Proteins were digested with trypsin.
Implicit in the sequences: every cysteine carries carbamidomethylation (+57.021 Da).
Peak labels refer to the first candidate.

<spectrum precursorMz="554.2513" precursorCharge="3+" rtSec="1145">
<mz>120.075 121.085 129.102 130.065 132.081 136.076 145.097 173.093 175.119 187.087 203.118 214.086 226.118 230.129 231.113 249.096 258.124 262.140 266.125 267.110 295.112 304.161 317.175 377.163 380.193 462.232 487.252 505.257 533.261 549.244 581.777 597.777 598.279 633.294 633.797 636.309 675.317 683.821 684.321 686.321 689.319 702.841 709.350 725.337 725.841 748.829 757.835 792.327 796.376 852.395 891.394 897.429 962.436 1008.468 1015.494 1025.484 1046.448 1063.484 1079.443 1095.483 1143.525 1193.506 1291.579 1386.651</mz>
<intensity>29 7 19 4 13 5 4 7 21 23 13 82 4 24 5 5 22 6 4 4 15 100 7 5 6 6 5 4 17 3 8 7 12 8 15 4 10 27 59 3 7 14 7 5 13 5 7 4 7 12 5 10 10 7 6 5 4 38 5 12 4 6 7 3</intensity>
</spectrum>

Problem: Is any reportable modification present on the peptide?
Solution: Yes, namely oxidation on M2.

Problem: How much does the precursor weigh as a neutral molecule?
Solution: In daltons, 1659.732, from (m/z − 1.00728) × 3.

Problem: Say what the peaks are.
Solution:
* 175.12 = y1
* 304.16 = y2
* 852.40 = y6
* 1095.48 = y8
* 597.78 = y9 2+
* 633.29 = y10 2+
* 683.82 = y11 2+
* 295.11 = b2
* 748.83 = y12-NH3 2+
* 231.11 = b2-CH4SO
* 792.33 = b7-NH3
* 549.24 = internal YRND
* 136.08 = immonium Y

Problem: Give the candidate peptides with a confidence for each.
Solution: FM(+15.99)TAVNEYRNDER 99%

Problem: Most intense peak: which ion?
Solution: The signal at m/z 304.161 is annotated y2: the last 2 residues (ER), charge 1+.

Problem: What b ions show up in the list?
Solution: b2.

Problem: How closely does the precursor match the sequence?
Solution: m/z (calc) = 554.2510; error = +0.6 ppm.

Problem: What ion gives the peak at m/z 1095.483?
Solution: At m/z 1095.483: y8, corresponding to the last 8 residues (NEYRNDER), charge 1+.